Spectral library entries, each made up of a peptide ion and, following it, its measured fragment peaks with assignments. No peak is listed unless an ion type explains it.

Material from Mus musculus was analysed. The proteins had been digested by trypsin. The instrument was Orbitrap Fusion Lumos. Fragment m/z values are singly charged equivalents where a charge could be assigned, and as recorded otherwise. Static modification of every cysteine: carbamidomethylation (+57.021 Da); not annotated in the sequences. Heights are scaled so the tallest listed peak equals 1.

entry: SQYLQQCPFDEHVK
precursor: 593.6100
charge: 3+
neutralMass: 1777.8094
mz_array: [129.102, 133.043, 136.076, 147.113, 198.087, 199.071, 216.097, 242.149, 246.181, 249.159, 257.124, 277.154, 370.208, 379.160, 383.240, 405.212, 492.244, 512.282, 533.271, 620.302, 626.257, 627.314, 635.286, 725.324, 731.333, 748.362, 773.851, 774.375, 837.390, 853.417, 871.429, 1031.459, 1142.497, 1159.517, 1270.553, 1287.575, 1400.660, 1563.723]
intensity_array: [0.023, 0.077, 0.042, 0.027, 0.019, 0.026, 0.297, 0.032, 0.023, 0.052, 0.043, 0.036, 0.020, 0.135, 0.032, 0.070, 0.079, 0.061, 0.038, 0.092, 0.048, 0.059, 0.092, 0.066, 0.037, 0.105, 0.040, 0.090, 0.304, 0.026, 1.000, 0.304, 0.154, 0.148, 0.244, 0.130, 0.140, 0.371]
ion: ["y1-H2O", "C(cam) immonium", "Y immonium", "y1", "b2-H2O", "b2-NH3", "b2", "internal LQ", "y2", "internal YL-CO", "internal QQ", "internal YL", "internal LQQ", "b3", "y3", "internal QYL", "b4", "y4", "internal QYLQ", "b5", "internal PFDEH", "y5", "y10-H2O++", "internal PFDEHV", "b6-NH3", "b6", "y12-NH3++", "y6", "y13-H2O++", "y7-H2O", "y7", "y8", "y9-NH3", "y9", "y10-NH3", "y10", "y11", "y12"]
Estimated probability: 0.99